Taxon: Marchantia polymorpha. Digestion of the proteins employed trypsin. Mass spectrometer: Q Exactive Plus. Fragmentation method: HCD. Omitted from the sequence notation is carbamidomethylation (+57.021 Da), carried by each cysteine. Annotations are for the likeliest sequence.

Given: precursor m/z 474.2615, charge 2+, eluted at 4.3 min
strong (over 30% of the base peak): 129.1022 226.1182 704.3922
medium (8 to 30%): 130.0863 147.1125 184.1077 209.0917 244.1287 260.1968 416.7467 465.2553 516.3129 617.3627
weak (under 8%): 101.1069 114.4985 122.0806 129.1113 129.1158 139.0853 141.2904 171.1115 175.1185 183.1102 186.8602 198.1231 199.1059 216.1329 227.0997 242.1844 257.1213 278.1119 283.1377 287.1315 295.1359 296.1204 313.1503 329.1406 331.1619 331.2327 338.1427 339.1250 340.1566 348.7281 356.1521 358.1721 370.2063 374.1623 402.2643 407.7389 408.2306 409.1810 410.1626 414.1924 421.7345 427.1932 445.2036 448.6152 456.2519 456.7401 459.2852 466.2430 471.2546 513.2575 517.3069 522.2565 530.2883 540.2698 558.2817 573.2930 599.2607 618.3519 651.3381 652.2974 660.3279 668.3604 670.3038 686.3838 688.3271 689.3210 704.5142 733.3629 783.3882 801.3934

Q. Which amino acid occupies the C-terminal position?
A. K, lysine.

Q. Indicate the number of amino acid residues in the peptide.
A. Its length is 10 residues.

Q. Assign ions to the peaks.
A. 147.1125 (y1), 260.1968 (y2), 331.2327 (y3), 516.3129 (y6), 617.3627 (y7), 704.3922 (y8), 416.7467 (y9^2+), 244.1287 (b2), 331.1619 (b3), 688.3271 (b8), 129.1022 (y1-18), 130.0863 (y1-17), 242.1844 (y2-18), 686.3838 (y8-18), 407.7389 (y9-18^2+), 408.2306 (y9-17^2+), 226.1182 (b2-18), 227.0997 (b2-17), 313.1503 (b3-18), 414.1924 (b4-18), 783.3882 (b9-18), 216.1329 (a2), 660.3279 (a8), 465.2553 (precursor-18^2+), 101.1069 (K immonium)

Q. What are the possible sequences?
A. DKSTGGAAIK
Probability correct: 0.99

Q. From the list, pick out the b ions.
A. b2, b3 and b8.

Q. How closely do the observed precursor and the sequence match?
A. From the calculated m/z, 474.2615, an error of +0.1 ppm follows.

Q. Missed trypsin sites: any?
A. 1, after K2.